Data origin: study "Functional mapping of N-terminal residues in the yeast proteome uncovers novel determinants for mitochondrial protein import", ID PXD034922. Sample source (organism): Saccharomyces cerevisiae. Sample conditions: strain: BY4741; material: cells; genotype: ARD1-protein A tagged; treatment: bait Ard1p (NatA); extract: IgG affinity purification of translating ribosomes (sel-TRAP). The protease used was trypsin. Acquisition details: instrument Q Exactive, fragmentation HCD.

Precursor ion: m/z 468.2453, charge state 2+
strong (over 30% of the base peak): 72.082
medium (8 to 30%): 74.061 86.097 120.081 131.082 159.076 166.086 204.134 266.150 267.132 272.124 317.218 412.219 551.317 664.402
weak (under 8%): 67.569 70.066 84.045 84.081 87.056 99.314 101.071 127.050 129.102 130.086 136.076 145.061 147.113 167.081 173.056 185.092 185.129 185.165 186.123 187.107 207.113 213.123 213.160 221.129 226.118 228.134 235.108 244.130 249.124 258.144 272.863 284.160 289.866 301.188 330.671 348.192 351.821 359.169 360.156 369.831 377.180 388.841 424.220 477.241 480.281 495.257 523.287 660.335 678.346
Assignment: SAVPSVQTF
Match probability: 95%
Could also be: none found
Modified residues: none | Chemical formula: C42H66N10O14 | Monoisotopic mass: 934.4760 Da | Matched intensity: 58% | Backbone bonds with an ion: 4 of 8 | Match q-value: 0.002 | Protein's organism: Saccharomyces cerevisiae | Neutral mass: 934.476 Da | Order not fixed by the main ion series: S1-A2, P4-Q7
Ions assigned: immonium P = 70.07, immonium V = 72.08, immonium T = 74.06, immonium Q-NH3 = 84.05, immonium Q = 101.07, immonium F = 120.08, a(2) = 131.08, b(2) = 159.08, y(1) = 166.09, int(PS-H2O) = 167.08, int(PS) = 185.09, int(SV) = 187.11, int(VQ) = 228.13, y(2)-H2O = 249.12, b(3) = 258.14, int(VPS-H2O) = 266.15, y(2) = 267.13, int(VPS) = 284.16, y(3)-H2O = 377.18, int(PSVQ) = 412.22, b(5)-H2O = 424.22, b(6)-H2O = 523.29, y(6)-H2O = 660.34, y(6) = 678.35